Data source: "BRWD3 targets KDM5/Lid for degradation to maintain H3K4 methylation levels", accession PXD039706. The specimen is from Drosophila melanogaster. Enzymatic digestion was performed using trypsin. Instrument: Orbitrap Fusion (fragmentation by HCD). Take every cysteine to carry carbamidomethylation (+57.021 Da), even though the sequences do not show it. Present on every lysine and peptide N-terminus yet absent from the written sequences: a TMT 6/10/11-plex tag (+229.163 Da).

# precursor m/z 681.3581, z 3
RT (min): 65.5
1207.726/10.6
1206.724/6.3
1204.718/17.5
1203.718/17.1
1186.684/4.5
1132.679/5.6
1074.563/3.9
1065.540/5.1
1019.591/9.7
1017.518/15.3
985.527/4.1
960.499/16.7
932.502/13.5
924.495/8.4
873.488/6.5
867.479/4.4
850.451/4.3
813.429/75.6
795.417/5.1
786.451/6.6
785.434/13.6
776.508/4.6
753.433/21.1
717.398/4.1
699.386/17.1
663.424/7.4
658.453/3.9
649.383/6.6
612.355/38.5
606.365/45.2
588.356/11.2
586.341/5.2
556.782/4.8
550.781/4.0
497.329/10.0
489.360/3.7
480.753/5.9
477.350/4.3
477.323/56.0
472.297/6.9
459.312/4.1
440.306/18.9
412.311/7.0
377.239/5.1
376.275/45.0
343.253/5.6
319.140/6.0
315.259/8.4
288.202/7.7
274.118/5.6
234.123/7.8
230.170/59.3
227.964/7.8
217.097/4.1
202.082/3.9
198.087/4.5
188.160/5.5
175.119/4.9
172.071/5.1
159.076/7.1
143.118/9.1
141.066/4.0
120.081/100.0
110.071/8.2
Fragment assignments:
y1	376.275
y2	477.323
y3	606.365
y4	753.433
y5	867.479
y6	924.495
b2	440.306
b3	497.329
b4	612.355
b5	699.386
b6	813.429
b7	960.499
b8	1017.518
y2-H2O	459.312
y3-H2O	588.356
y5-NH3	850.451
y8-NH3	1065.540
b6-H2O	795.417
a2	412.311
a6	785.434
a7	932.502
internal-GT-H2O	141.066
internal-GT	159.076
internal-GN	172.071
internal-SN	202.082
internal-NFG	319.140
F immonium	120.081
tag ion	230.170
Peptide matches:
* PIGDSNFGTGNFETK (0.99)
Mods: only the fixed ones
Theoretical neutral mass: 2041.0522 Da
Explained intensity: 72%
Bonds covered: 13 of 14
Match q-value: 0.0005
Precursor neutral mass: 2041.052 Da
Order not fixed by the main ion series: P1-I2